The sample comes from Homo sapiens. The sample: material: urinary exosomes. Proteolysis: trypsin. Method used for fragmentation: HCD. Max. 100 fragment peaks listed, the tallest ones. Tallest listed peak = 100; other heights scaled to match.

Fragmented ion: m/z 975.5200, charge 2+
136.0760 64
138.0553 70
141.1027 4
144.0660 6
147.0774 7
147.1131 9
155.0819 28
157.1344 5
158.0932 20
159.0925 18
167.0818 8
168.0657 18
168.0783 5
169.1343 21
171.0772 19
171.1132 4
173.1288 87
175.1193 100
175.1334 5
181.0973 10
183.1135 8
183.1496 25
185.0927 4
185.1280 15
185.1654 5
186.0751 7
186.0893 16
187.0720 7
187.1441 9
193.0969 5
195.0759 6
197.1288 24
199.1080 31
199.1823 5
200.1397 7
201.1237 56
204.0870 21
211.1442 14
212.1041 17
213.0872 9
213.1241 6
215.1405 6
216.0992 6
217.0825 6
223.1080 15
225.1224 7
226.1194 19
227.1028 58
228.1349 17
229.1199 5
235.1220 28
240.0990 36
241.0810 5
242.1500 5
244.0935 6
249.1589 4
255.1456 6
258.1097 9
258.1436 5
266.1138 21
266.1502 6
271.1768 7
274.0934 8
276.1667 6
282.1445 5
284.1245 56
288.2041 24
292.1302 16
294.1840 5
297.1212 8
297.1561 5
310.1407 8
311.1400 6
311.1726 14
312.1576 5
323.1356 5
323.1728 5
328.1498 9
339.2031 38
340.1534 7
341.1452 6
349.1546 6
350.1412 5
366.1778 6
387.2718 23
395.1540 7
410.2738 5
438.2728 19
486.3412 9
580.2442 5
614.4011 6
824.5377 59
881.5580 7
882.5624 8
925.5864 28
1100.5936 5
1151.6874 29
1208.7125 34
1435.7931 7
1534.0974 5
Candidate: SLEQGPEGPETPIQVVLR with an M+1 precursor (80%) or SLEQ[Deamidated]GPEGPETPIQVVLR (10%)
Either deamidation, or the instrument picked a heavier isotope.
Interpreted peaks (best match):
m/z 175.1193: y1
m/z 173.1288: a2
m/z 824.5377: y7
m/z 284.1245: GPE internal
m/z 201.1237: b2
m/z 339.2031: PIQ internal
m/z 1208.7125: y11
m/z 1151.6874: y10
m/z 925.5864: y8
m/z 288.2041: y2
m/z 387.2718: y3
m/z 266.1138: GPE-H2O internal
m/z 158.0932: y1-NH3
m/z 438.2728: PIQV internal
m/z 486.3412: y4
m/z 328.1498: PET internal
m/z 310.1407: PET-H2O internal
m/z 183.1135: b2-H2O
m/z 271.1768: y2-NH3
m/z 614.4011: y5
m/z 341.1452: GPEG internal
m/z 312.1576: b3-H2O